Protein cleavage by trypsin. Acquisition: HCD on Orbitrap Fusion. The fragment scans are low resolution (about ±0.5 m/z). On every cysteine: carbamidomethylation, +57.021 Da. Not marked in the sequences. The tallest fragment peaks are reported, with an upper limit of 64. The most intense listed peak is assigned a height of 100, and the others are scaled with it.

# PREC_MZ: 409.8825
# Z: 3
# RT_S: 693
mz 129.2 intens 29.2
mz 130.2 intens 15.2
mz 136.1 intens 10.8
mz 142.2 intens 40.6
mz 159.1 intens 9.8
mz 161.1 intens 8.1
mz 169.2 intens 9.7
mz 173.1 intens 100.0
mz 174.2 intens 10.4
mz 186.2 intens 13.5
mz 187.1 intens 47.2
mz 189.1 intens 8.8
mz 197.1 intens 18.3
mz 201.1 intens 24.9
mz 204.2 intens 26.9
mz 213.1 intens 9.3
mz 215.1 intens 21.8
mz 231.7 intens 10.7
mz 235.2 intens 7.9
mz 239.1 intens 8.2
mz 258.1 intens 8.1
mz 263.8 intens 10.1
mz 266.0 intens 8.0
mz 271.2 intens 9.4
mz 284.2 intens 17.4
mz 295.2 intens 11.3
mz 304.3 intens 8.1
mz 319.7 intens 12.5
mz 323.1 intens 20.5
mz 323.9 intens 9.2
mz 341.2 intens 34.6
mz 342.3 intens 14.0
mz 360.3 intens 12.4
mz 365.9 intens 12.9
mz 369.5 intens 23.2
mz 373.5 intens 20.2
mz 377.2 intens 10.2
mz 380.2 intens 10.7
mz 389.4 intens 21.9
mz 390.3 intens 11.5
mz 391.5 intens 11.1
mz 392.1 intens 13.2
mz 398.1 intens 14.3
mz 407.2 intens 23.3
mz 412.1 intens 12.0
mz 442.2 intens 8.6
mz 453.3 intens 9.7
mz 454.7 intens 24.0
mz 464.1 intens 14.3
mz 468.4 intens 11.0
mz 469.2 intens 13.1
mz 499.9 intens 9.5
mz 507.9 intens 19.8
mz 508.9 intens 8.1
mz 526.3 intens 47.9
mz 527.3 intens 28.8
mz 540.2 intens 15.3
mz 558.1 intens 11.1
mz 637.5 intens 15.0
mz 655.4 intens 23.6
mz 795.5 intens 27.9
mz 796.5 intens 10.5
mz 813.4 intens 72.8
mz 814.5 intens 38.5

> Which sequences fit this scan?
ITSIGTEGGAHGK 99%

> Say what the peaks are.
{"y1-H2O": 129.2, "a2 or y2-NH3": 187.1, "y2": 204.2, "b2": 215.1, "y5^2": 235.2, "y6^2": 263.8, "b3-H2O": 284.2, "y3": 341.2, "b8^2": 380.2, "y9^2": 407.2, "y10^2": 464.1, "y5": 469.2, "y6": 526.3, "y12^2": 558.1, "y7": 655.4, "y9": 813.4, "y9 M+1": 814.5}

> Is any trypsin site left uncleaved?
None were missed.